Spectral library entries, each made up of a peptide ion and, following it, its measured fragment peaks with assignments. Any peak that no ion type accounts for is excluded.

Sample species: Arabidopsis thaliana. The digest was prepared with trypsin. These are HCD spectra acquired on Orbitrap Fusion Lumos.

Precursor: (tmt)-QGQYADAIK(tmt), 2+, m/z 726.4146
(230.170 | 100) (intact tag)
(330.235 | 25) (a1)
(358.230 | 42) (b1)
(376.277 | 68) (y1)
(415.251 | 17) (b2)
(489.361 | 19) (y2)
(515.315 | 17) (a3)
(543.310 | 36) (b3)
(560.398 | 72) (y3)
(675.425 | 15) (y4)
(678.378 | 12) (a4)
(706.374 | 23) (b4)
(717.907 | 18) (prec-NH3^2)
(746.462 | 18) (y5)
(749.415 | 6) (a5)
(777.411 | 14) (b5)
(875.411 | 6) (b6-NH3)
(892.438 | 82) (b6)
(909.525 | 16) (y6)
(963.475 | 36) (b7)
(1048.560 | 5) (a8)
(1076.559 | 20) (b8)
(1094.603 | 26) (y8)
Conf.: very strong

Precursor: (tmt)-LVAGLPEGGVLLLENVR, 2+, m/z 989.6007
(175.119 | 18) (y1)
(230.170 | 62) (intact tag)
(315.260 | 29) (a1)
(343.255 | 67) (b1)
(388.231 | 18) (y3)
(414.329 | 10) (a2)
(440.215 | 6) (int. PEGGV)
(442.324 | 49) (b2)
(513.361 | 34) (b3)
(553.299 | 9) (int. PEGGVL)
(570.383 | 78) (b4)
(630.357 | 6) (y5)
(655.472 | 30) (a5)
(683.467 | 64) (b5)
(856.527 | 7) (y7)
(1023.608 | 15) (b9)
(1069.639 | 27) (y10)
(1122.671 | 8) (b10)
(1123.677 | 8) (b10+i)
(1235.755 | 6) (b11)
(1278.716 | 7) (y12-NH3)
(1295.737 | 100) (y12)
(1408.819 | 9) (y13)
(1465.842 | 25) (y14)
(1466.846 | 26) (y14+i)
(1536.880 | 38) (y15)
(1537.884 | 39) (y15+i)
(1635.949 | 23) (y16)
(1636.952 | 26) (y16+i)
Conf.: very strong

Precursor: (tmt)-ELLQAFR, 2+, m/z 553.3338
(120.081 | 84) (immonium F)
(158.092 | 26) (y1-NH3)
(175.119 | 92) (y1)
(230.170 | 100) (intact tag)
(305.161 | 27) (y2-NH3)
(359.213 | 50) (b1)
(472.298 | 58) (b2)
(585.382 | 65) (b3)
(713.440 | 86) (b4)
(747.451 | 41) (y6)
(784.478 | 83) (b5)
(931.541 | 29) (b6)
Conf.: very strong

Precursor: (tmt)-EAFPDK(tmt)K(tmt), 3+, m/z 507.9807
(230.170 | 76) (intact tag)
(331.218 | 15) (a1)
(359.213 | 23) (b1)
(367.271 | 67) (y2^2)
(376.276 | 100) (y1)
(430.250 | 24) (b2)
(473.311 | 28) (y4^2)
(546.846 | 16) (y5^2)
(549.325 | 10) (a3)
(577.319 | 27) (b3)
(582.364 | 26) (y6^2)
(789.402 | 43) (b5)
(945.612 | 14) (y4)
Conf.: very strong